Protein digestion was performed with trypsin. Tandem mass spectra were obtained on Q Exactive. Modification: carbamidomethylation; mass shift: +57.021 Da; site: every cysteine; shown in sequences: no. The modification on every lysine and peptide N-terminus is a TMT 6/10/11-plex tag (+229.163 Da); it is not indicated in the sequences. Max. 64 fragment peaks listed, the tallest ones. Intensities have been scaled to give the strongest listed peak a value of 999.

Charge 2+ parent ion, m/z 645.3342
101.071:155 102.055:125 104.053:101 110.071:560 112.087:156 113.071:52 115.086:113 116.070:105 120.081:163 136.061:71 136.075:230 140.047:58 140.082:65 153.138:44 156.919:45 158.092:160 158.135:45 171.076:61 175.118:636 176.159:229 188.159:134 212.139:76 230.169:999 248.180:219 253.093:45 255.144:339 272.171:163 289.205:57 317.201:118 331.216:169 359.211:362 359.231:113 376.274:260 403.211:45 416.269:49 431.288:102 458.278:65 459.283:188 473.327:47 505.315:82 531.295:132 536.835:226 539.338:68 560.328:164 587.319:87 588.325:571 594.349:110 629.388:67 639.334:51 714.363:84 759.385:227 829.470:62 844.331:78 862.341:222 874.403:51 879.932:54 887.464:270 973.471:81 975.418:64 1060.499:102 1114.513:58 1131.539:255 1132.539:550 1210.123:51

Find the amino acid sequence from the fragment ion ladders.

Precursor: m/z 645.3342; charge: 2+; neutral mass: 1288.654 Da.

y series, read from the C-terminus, starting from water plus a proton (19.018):
y1 175.118: +156.100 = R
y2 272.171: +97.053 = P
y3 403.211: +131.040 = M
y ion 759.385: +356.174 = an unassigned stretch
y ion 874.403: +115.018 = D
y ion 973.471: +99.068 = V
From the last y ion up to MH+: 316.19 = S with the terminal +229.16

The b series goes from the N-terminus, and its starting value is a proton (1.007):
b1 317.201: +316.194 = S with the terminal +229.16
b2 416.269: +99.068 = V
b3 531.295: +115.026 = D
b ion 887.464: +356.169 = an unassigned stretch
Last b ion to MH+ minus water: 384.19 = an unassigned stretch

Reading, N- to C-terminus: SVD[356.169]MPR (unresolved stretches are given as masses).

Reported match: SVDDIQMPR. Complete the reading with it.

356.169: DIQ, 356.170 by calculation
Whole peptide: calculated 1288.665 Da, measured 1288.654.

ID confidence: high
Fragment matches: 230.17 (cleaved tag), 175.12 (y1), 255.14 (y2-NH3), 887.46 (b6), 759.39 (y6), 272.17 (y2), 158.09 (y1-NH3), 112.09 (Imm-R-NH3), 101.07 (Imm-Q), 531.30 (b3), 317.20 (b1), 104.05 (Imm-M), 973.47 (y8), 289.21 (a1), 874.40 (y7), 416.27 (b2), 403.21 (y3)